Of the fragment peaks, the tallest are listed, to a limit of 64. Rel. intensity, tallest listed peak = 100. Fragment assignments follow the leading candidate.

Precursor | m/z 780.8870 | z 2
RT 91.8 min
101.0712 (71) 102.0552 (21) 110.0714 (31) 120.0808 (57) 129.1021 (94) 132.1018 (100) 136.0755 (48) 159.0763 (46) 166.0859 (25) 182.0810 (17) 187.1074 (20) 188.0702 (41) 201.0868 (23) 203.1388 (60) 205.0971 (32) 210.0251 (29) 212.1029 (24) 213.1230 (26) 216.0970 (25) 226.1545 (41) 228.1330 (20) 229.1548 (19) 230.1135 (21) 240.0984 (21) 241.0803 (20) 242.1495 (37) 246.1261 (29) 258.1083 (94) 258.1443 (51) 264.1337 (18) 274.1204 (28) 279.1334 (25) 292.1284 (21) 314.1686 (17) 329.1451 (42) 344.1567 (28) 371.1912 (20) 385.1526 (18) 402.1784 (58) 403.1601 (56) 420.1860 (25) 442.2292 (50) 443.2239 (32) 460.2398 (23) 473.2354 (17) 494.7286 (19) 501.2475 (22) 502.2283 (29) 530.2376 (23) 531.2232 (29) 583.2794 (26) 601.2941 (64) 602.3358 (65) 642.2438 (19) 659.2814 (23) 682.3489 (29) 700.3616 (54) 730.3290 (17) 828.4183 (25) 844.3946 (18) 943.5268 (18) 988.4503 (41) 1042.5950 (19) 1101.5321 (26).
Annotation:
immonium Q	101.07
immonium E	102.06
y(1)	132.10
b(2)	159.08
y(2)	203.14
b(3)	258.14
y(3)-18	314.17
internal QEA	329.15
internal SQQ	344.16
internal IQE	371.19
internal QC(cam)I	402.18
y(4)-18	442.23
internal VSQQ	443.22
y(4)	460.24
b(5)	473.24
internal VQC(cam)I	501.25
internal QC(cam)IQ	530.24
internal C(cam)IQE	531.22
b(6)-18	583.28
b(6)	601.29
b(7)-18	682.35
b(7)	700.36
b(8)	828.42
b(9)	988.45
b(10)	1101.53
Candidate: SAVSQQVQC(cam)IQEAL, probability 99%
Molecular formula: C64H109N19O24S
Monoisotopic mass: 1559.7614 Da
Error: -1.2 ppm
Intensity explained: 45%
Cleavages seen: 10 of 13
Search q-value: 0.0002
Taxon: Homo sapiens
Measured neutral mass: 1559.759 Da
Order not shown by the fragments: S1-A2, S4-Q5, Q11-E12

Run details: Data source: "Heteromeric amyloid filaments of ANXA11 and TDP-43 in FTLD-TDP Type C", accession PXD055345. The sample was sourced from Homo sapiens. Conditions of this sample: material: prefrontal cortex, sarkosyl-insoluble filament extract; clinical group: FTLD-TDP type C; extract: sarkosyl-insoluble, chymotrypsin digest; fraction: 2. The proteins underwent chymotrypsin digestion. The mass spectrometer used was Q Exactive Plus, with HCD as the fragmentation method.